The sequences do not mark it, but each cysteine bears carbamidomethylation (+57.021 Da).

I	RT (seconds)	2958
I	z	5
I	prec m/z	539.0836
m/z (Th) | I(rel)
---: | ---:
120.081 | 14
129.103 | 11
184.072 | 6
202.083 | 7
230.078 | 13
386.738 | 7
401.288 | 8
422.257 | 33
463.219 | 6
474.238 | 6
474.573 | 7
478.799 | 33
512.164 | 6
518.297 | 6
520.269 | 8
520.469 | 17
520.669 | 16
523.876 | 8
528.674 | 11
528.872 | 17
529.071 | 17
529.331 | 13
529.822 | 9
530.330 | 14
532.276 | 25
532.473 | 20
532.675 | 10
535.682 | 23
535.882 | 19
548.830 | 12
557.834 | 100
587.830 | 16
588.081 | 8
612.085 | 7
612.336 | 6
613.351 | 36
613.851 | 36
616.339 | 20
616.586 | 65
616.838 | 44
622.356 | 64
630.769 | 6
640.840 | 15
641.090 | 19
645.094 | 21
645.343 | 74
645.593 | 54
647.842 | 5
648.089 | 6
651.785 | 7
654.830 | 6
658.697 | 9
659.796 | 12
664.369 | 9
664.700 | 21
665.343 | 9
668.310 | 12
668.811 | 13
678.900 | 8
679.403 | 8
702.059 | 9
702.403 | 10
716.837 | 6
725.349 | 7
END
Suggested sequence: NDDDKLTEKEFIEGTLANKEILR
Match probability: 0.99
Elemental formula: C116H191N31O42
Monoisotopic mass: 2690.3763 Da
Error: +2.0 ppm
Intensity explained: 45%
Bonds covered: 11 of 22
Species: Homo sapiens
Order not fixed by the main ion series: N1-D2, D3-K5, T7-F11, G14-T15, N18-K19, I21-R23
Matched peaks:
  120.081 Imm-F
  202.083 a2
  230.078 b2
  386.738 y6^2+
  401.288 y3
  422.257 y7^2+
  478.799 y8^2+
  518.297 int(KEFI)
  530.330 y4
  535.682 parent-NH3^5+
  535.882 parent-NH3^5+ iso1
  548.830 y10-H2O^2+
  557.834 y10^2+
  613.351 y11-H2O^2+
  613.851 y11-H2O^2+ iso1
  622.356 y11^2+
  659.796 b11-NH3^2+
  664.369 y17^3+
  664.700 y17^3+ iso1
  668.310 b11^2+
  668.811 b11^2+ iso1
  678.900 y12^2+
  679.403 y12^2+ iso1
  702.059 y18^3+

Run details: The biological source of the sample is Homo sapiens. Proteolytic enzyme: trypsin. Spectra were acquired by HCD fragmentation.